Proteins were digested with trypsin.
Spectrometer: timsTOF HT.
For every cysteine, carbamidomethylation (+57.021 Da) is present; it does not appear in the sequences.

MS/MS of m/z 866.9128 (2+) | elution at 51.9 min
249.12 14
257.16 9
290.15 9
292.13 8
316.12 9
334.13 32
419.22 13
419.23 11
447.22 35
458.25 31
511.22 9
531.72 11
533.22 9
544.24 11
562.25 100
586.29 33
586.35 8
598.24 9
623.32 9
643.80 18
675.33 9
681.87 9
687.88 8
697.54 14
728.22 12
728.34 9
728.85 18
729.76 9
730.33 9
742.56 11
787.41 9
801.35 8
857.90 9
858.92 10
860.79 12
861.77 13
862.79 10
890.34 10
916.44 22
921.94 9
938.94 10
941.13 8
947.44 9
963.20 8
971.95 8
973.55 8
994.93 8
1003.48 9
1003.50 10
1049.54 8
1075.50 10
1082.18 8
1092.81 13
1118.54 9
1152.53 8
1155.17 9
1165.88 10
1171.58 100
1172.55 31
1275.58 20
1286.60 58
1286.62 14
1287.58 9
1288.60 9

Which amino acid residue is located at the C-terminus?
R = arginine.

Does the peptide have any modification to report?
None to report.

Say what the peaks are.
y3+ +PWR 458.25
y6+ +DTL 787.41
y7+ +E 916.44
y8+ +S 1003.48
y10+ +PA 1171.58
y10++ 586.29
y11+ +D 1286.60
y11++ 643.80
y13++ +GI 728.85
b4+ 447.22
b5+ +D 562.25
b7+ +PA 730.33
b12+ 1275.58
b3-H2O+ 316.12
b5-H2O+ 544.24
p-H2O++ 857.90

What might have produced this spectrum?
FEGIDPASEDTLPWR
Estimated probability: 99%

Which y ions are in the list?
y3, y6, y7, y8, y10, y11 and y13.

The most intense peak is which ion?
Ion b5+ is the peak at m/z 562.25: the first 5 residues (FEGID), charge 1+.